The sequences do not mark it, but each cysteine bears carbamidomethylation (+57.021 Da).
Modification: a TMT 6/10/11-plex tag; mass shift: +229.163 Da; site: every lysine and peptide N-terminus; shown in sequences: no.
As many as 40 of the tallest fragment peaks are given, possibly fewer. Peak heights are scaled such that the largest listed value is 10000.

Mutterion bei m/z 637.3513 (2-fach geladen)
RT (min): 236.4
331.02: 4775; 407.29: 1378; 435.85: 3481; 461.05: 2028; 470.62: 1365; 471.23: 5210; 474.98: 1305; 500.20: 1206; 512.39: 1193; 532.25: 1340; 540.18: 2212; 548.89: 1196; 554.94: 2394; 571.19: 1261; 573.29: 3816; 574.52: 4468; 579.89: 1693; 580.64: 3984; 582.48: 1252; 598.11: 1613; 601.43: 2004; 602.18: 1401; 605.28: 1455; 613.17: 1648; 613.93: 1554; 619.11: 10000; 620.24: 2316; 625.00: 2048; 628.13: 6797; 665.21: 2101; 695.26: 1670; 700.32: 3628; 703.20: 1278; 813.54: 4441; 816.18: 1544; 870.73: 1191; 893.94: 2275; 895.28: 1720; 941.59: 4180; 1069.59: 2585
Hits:
1. DILEIGAQW, 99%
PTMs: only the fixed ones | Calculated mass: 1272.6917 Da | Mass error: -2.9 ppm | Matched intensity: 30% | Cleavages seen: 5 of 8 | Protein: 26S proteasome non-ATPase regulatory subunit 8 (Psmd8, F1LMQ3) | Residues: 149-157 | Taxon: Rattus norvegicus | Neutral mass: 1272.688 Da | Termini: one end was not made by the enzyme | Order taken from the database: D1-L3, G6-A7
Assigned peaks: 461.05 is y4 | 574.52 is y5 | 703.20 is y6 | 571.19 is b3 | 700.32 is b4 | 813.54 is b5 | 941.59 is b7 | 1069.59 is b8 | 628.13 is p-18^2

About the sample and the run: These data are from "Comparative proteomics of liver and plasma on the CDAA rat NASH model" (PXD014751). The sample was taken from Rattus norvegicus. Sample conditions: strain: Han Wistar (RjHan:WI); time: 12 weeks on diet; diet: CDAA and CSAA animals mixed in one TMT plex. Digestion enzyme: trypsin. Data were collected with CID fragmentation on Orbitrap Fusion Lumos. Expect fragment mass errors of up to 0.5 m/z.